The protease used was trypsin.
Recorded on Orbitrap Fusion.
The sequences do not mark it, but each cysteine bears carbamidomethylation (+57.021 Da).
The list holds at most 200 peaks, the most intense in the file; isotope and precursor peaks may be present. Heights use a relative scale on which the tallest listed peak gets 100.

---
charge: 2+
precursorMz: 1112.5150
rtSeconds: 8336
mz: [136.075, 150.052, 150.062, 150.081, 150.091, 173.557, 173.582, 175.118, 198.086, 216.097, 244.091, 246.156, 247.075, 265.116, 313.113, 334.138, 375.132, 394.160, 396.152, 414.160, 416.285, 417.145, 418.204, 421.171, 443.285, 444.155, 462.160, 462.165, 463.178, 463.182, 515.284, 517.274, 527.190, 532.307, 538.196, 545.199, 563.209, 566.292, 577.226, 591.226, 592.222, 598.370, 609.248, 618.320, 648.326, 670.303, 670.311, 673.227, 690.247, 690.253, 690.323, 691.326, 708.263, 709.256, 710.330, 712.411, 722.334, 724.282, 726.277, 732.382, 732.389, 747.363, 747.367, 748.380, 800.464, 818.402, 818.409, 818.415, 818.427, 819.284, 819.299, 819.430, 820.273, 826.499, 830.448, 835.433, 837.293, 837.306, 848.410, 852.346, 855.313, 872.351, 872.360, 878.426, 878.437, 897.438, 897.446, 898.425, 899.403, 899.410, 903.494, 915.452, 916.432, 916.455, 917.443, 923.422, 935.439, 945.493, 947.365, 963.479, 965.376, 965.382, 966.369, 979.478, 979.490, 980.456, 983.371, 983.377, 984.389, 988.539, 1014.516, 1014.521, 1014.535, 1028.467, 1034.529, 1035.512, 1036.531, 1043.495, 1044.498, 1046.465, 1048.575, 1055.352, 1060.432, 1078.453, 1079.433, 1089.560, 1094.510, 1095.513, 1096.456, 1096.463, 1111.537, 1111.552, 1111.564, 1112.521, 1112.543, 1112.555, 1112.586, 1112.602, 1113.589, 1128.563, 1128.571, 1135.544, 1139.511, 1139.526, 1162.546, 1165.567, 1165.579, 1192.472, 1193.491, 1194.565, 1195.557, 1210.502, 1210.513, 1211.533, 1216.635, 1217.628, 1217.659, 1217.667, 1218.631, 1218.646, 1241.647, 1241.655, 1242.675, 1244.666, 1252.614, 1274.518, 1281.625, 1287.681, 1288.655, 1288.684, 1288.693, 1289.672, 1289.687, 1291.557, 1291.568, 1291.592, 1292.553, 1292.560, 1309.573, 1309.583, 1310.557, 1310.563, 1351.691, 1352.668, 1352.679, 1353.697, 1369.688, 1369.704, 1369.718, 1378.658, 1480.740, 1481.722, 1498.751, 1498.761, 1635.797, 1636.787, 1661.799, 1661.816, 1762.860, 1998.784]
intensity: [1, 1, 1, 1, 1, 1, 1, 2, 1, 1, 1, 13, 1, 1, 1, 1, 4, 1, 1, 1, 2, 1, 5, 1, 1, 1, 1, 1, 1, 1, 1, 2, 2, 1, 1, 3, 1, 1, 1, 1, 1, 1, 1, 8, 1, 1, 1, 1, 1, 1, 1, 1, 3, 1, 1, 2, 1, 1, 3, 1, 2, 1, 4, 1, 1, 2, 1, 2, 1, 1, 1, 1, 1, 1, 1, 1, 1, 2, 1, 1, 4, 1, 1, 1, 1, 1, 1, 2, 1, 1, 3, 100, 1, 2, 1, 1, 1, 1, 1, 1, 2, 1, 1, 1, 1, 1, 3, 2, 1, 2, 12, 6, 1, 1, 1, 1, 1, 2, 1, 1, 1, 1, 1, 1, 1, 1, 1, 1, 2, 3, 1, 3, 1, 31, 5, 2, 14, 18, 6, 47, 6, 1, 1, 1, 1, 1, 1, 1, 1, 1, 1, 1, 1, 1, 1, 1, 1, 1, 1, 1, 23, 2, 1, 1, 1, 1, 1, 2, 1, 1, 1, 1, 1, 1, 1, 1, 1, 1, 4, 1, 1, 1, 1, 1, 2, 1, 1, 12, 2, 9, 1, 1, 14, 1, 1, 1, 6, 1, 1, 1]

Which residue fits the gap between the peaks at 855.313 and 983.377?
The distance between the peaks is 128.064, which fits the residue mass of glutamine (Q), 128.059.

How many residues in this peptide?
Residue count: 20.

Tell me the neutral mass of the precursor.
2223.015 Da = 2 × (m/z − 1.00728).

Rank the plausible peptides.
MDQSTYEQINVPAETVGDAR
Estimated confidence: 99%
Not ruled out: none found

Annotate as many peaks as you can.
Imm-Y 136.075; y_1 175.118; internal QS-H2O 198.086; internal QS 216.097; internal DQ 244.091; y_2 246.156; b_2 247.075; internal TY 265.116; b_3 375.132; internal TYE 394.160; y_4 418.204; internal YEQ 421.171; b_4-H2O 444.155; b_4 462.165; y_5 517.274; b_5-H2O 545.199; b_5 563.209; y_6 618.320; b_6-H2O 708.263; b_6-NH3 709.256; b_6 726.277; y_7 747.367; y_8 818.402; b_7-H2O 837.306; b_7 855.313; y_9-H2O 897.438; y_9-NH3 898.425; y_9 915.452; y_9 isotope 916.455; b_8 983.377; b_8 isotope 984.389; y_10 1014.521; b_9-H2O 1078.453; b_9-NH3 1079.433; b_9 1096.463; y_11 1128.563; b_10 1210.502; y_12 1241.647; b_11-H2O 1291.557; b_11-H2O isotope 1292.553; b_11 1309.573; y_13-H2O 1351.691; y_13-NH3 1352.679; y_13 1369.704; y_14-H2O 1480.740; y_14-NH3 1481.722; y_14 1498.751; y_15 1661.799; y_16 1762.860

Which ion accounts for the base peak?
It is y_9 at m/z 915.452: the last 9 residues (PAETVGDAR), charge 1+.

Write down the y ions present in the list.
y1, y2, y4, y5, y6, y7, y8, y9, y10, y11, y12, y13, y14, y15 and y16.

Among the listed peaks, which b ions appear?
b2, b3, b4, b5, b6, b7, b8, b9, b10 and b11.

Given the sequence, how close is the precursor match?
The computed m/z is 1112.5130; the error is therefore +1.8 ppm.